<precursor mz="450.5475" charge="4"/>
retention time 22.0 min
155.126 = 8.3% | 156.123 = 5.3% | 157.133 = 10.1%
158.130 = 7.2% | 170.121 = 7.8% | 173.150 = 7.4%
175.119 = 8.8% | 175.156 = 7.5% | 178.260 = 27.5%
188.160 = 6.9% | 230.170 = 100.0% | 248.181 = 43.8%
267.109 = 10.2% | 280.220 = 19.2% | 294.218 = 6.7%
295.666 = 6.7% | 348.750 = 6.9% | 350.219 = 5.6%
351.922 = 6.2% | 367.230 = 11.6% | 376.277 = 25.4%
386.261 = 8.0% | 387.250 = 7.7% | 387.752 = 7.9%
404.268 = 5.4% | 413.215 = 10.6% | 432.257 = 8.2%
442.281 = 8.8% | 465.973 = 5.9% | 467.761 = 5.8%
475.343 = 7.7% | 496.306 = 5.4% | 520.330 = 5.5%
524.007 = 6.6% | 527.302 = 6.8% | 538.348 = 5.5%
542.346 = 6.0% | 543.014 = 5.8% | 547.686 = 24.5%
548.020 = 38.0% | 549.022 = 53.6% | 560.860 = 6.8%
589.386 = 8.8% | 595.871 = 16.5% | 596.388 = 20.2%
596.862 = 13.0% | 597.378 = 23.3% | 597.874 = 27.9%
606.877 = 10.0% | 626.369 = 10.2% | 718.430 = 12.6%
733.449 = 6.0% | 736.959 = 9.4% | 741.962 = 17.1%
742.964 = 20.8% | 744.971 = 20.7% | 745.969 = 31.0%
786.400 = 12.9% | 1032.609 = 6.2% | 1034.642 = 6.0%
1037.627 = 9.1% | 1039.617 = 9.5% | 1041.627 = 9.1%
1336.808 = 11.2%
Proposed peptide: (+229.16)-K(+229.16)HK(+229.16)ENVK(+229.16) (99%)
Mods: a TMT 6/10/11-plex tag on the N-terminus, a TMT 6/10/11-plex tag on K1, a TMT 6/10/11-plex tag on K3 and a TMT 6/10/11-plex tag on K7
Formula: C70[13C]16H147N17[15N]4O19
Theoretical neutral mass: 1798.1600 Da
Explained intensity: 27%
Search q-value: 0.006
Organism: Cricetulus griseus
Measured neutral mass: 1798.161 Da
Annotation:
| m/z | ion |
|---|---|
| 230.170 | whole tag |
| 597.874 | y6-H2O++ |
| 376.277 | y1 |
| 597.378 | b4-NH3++ |
| 718.430 | y4 |
| 606.877 | y6++ |
| 589.386 | y3 |
| 442.281 | b5+++ |
| 475.343 | y2 |
| 294.218 | b1++ |
| 538.348 | y5++ |
| 404.268 | b4+++ |

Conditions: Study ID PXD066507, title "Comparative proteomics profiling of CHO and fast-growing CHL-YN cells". Sample source (organism): Cricetulus griseus. Experimental condition: tmt channels: CHO-K1-IgG cells, CHL-YN-IgG cells, lung tissue (triplicates); fraction: 24. The protein sample was treated with trypsin for digestion. Instrument used: Orbitrap Fusion Lumos. Fragmentation used: HCD.